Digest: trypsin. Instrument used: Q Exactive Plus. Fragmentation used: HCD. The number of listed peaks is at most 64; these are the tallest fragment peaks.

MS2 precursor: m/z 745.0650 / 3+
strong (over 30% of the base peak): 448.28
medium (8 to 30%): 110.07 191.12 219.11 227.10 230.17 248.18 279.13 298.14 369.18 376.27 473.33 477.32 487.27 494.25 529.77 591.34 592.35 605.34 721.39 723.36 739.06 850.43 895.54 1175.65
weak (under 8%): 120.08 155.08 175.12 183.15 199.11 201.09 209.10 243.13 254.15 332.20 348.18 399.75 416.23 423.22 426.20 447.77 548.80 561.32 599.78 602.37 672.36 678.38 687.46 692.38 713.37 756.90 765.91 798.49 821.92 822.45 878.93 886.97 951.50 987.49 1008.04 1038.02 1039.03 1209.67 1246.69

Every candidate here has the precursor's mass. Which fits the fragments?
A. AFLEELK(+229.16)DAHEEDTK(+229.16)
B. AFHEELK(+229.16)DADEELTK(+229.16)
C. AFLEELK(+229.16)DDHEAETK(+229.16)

A

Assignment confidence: almost certain
Explained peaks: 850.43 = y5, 721.39 = y4, 477.32 = y2, 494.25 = y6²⁺, 110.07 = imm H, 219.11 = b2, 230.17 = whole tag, 529.77 = y7²⁺, 191.12 = a2, 376.27 = y1, 1175.65 = b8, 592.35 = y3, 739.06 = precursor-H2O³⁺, 692.38 = b10²⁺, 1246.69 = b9, 951.50 = y12²⁺, 120.08 = imm F, 987.49 = y6, 765.91 = y9²⁺, 886.97 = y11²⁺, 672.36 = y13³⁺, 1008.04 = y13²⁺, 756.90 = b11²⁺, 332.20 = b3, 822.45 = y10²⁺, 878.93 = b13²⁺